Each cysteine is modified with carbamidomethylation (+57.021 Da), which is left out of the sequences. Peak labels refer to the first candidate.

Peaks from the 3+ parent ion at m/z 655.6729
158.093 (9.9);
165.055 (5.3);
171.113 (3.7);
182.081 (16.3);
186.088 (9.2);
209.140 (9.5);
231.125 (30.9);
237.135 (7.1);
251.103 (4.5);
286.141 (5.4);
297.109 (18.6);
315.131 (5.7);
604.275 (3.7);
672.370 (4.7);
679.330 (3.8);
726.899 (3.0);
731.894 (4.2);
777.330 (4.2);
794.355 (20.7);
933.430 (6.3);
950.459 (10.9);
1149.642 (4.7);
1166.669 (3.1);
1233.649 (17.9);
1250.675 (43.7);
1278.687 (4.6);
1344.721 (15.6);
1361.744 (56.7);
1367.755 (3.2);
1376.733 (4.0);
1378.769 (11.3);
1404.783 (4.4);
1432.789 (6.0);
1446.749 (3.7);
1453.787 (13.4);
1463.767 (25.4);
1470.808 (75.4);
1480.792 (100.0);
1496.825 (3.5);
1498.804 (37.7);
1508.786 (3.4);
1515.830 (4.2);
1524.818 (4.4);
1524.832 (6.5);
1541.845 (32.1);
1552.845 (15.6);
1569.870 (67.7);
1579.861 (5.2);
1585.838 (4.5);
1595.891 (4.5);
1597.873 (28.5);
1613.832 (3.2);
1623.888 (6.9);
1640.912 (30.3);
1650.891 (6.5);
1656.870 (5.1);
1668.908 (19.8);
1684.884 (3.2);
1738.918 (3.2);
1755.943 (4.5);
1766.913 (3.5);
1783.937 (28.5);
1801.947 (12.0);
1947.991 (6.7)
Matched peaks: y1 +Y (182.08) | y2 +D (297.11) | y5 +HVA (604.28) | y13 (1579.86) | y14 +A (1650.89) | b2 +NA (186.09) | b3 +E (315.13) | b6 +AHR (679.33) | b7 +D (794.36) | b8 +R (950.46) | b11 +ILG (1233.65) | b12 +K (1361.74) | b13 +H (1498.80) | b14 +V (1597.87) | b15 +A (1668.91) | b16 +D (1783.94) | b7-NH3 (777.33) | b8-NH3 (933.43) | b12-NH3 (1344.72) | b12-H2O++ (672.37) | b13-H2O (1480.79) | b16-NH3 (1766.91) | a2 (158.09) | a13 (1470.81) | a14 (1569.87) | a15 (1640.91) | a16 (1755.94) | internal LG (171.11) | internal HV-CO (209.14) | internal HV (237.14) | internal VAD (286.14)
Rank 1: NAEAHRDRILGKHVADY
Certainty: 99%
Mods: none; Chemical formula: C84H133N29O26; Explained intensity: 68%; Bonds covered: 12 of 16; Species: Caenorhabditis elegans; Neutral mass: 1963.997 Da; Residues the ladder does not order: N1-A2, H5-R6, I9-G11

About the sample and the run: The sample under study is from Caenorhabditis elegans. The sample: strain: syp-4::ha(ie29); gfp::cosa-1(meIs8); genotype: HA-tagged SYP-4, GFP-tagged COSA-1; material: meiotic nuclei from germline; time: young adult (48 hours after L1); medium: peptone-enriched nematode growth medium with E. coli OP50; treatment: bait: anti-HA antibody (SYP-4::HA); extract: anti-HA immunoprecipitation, in-gel digestion. Proteins were cut into peptides with chymotrypsin.